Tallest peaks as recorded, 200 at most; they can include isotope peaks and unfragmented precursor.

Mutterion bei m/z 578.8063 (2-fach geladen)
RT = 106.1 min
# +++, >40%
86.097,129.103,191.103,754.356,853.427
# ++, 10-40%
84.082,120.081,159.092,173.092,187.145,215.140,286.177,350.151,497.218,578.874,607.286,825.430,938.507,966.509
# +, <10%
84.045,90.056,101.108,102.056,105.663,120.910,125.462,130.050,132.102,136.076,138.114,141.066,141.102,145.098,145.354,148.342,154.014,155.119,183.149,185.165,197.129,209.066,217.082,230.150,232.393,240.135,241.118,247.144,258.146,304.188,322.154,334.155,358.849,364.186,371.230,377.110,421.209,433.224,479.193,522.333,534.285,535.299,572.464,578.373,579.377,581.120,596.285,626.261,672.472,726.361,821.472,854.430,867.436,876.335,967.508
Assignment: KEYWFVLTA (prob. 0.99)
Formula: C58H81N11O14
Mass error: +1.4 ppm
Share of listed intensity explained: 81%
Observed mass: 1155.598 Da
Ion assignments: imm(E-18) = 84.045; imm(K-17) = 84.082; imm(L/I) = 86.097; y(1) = 90.056; a(1) = 101.108; imm(E) = 102.056; imm(F) = 120.081; imm(Y) = 136.076; imm(W) = 159.092; y(2)-18 = 173.092; int LT-28 = 187.145; y(2) = 191.103; int LT-18 = 197.129; int LT = 215.140; a(2) = 230.150; b(2)-18 = 240.135; b(2)-17 = 241.118; int FV = 247.144; b(2) = 258.146; y(3)-18 = 286.177; y(3) = 304.188; int YW-28 = 322.154; int WF = 334.155; int YW = 350.151; b(3) = 421.209; int WFV = 433.224; int EYW = 479.193; int YWF = 497.218; b(8)^2+ = 534.285; int YWFV = 596.285; b(4) = 607.286; int EYWF = 626.261; a(5) = 726.361; b(5) = 754.356; a(6) = 825.430; b(6) = 853.427; b(6) isotope = 854.430; b(7) = 966.509; b(7) isotope = 967.508

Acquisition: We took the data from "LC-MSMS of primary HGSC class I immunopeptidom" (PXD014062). Sample: Homo sapiens. Sample details: material: ovarian tumor tissue; clinical group: high-grade serous ovarian carcinoma; extract: MHC class I immunoprecipitated peptides (W6/32). The samples were not digested with a protease. What were the spectra measured on? Q Exactive HF.